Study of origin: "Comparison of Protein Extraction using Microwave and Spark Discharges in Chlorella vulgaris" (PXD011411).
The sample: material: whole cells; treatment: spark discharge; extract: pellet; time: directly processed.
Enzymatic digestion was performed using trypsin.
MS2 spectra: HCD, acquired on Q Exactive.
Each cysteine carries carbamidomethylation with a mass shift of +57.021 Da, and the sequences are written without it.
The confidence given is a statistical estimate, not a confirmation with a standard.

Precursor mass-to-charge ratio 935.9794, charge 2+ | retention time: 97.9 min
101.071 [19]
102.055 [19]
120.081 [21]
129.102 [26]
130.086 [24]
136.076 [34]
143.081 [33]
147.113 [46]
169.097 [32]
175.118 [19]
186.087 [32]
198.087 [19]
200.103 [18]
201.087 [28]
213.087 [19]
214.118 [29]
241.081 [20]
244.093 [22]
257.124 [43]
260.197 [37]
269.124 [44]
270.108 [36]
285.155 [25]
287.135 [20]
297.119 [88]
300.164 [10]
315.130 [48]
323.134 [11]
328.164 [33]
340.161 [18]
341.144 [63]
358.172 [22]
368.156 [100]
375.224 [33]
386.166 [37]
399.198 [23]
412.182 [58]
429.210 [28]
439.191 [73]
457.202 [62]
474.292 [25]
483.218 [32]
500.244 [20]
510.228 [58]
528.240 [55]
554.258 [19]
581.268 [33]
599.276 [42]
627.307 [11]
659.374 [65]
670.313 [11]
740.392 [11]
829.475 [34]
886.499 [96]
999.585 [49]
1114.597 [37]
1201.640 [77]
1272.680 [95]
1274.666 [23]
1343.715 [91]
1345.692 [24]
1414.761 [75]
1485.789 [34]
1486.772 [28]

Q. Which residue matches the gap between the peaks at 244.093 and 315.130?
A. The gap comes to 71.037. The residue that fits is alanine (A), residue mass 71.037.

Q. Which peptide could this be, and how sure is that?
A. {"EGGAAAAAASDIGGLGQVDLK": "99%"}

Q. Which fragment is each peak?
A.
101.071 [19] imm Q
102.055 [19] a(1)
120.081 [21] ?
129.102 [26] y(1)-H2O
130.086 [24] y(1)-NH3
136.076 [34] ?
143.081 [33] internal AA
147.113 [46] y(1)
169.097 [32] ?
175.118 [19] ?
186.087 [32] internal GQ
198.087 [19] ?
200.103 [18] internal GAA
201.087 [28] ?
213.087 [19] ?
214.118 [29] internal AAA
241.081 [20] ?
244.093 [22] b(3)
257.124 [43] internal GGAA
260.197 [37] y(2)
269.124 [44] ?
270.108 [36] ?
285.155 [25] internal GQV
287.135 [20] a(4)
297.119 [88] b(4)-H2O
300.164 [10] ?
315.130 [48] b(4)
323.134 [11] ?
328.164 [33] ?
340.161 [18] ?
341.144 [63] ?
358.172 [22] a(5)
368.156 [100] b(5)-H2O
375.224 [33] y(3)
386.166 [37] b(5)
399.198 [23] ?
412.182 [58] ?
429.210 [28] a(6)
439.191 [73] b(6)-H2O
457.202 [62] b(6)
474.292 [25] y(4)
483.218 [32] ?
500.244 [20] a(7)
510.228 [58] b(7)-H2O
528.240 [55] b(7)
554.258 [19] ?
581.268 [33] b(8)-H2O
599.276 [42] b(8)
627.307 [11] ?
659.374 [65] y(6)
670.313 [11] b(9)
740.392 [11] ?
829.475 [34] y(8)
886.499 [96] y(9)
999.585 [49] y(10)
1114.597 [37] y(11)
1201.640 [77] y(12)
1272.680 [95] y(13)
1274.666 [23] ?
1343.715 [91] y(14)
1345.692 [24] ?
1414.761 [75] y(15)
1485.789 [34] y(16)
1486.772 [28] ?

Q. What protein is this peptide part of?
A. SAP domain-containing protein (D9Q98_005009, A0A9D4TPL9), residues 148 to 168.

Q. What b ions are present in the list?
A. b3, b4, b5, b6, b7, b8 and b9.

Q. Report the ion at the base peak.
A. Ion b(5)-H2O is the peak at m/z 368.156: the first 5 residues (EGGAA), charge 1+ after loss of water.